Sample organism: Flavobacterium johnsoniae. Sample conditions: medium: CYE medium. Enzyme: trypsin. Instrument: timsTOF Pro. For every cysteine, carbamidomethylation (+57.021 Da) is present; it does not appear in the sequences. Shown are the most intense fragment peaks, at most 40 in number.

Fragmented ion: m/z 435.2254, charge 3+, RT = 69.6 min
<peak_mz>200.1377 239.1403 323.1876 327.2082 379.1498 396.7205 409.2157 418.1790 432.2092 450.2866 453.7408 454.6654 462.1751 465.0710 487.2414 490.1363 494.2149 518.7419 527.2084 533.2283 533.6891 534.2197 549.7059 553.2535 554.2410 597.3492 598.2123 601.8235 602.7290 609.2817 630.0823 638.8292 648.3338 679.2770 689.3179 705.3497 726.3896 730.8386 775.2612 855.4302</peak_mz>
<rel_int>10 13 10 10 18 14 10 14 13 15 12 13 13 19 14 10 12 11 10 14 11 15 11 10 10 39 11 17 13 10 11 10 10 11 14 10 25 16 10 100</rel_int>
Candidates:
- TFTVEEFFKR [99%]
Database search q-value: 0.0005
Measured neutral mass: 1302.654 Da
Stretches of unproven order: F2-V4, F8-R10
Assignments: 450.29 y(3); 597.35 y(4); 601.82 y(9)++; 689.32 b(6)-H2O; 726.39 y(5); 855.43 y(6)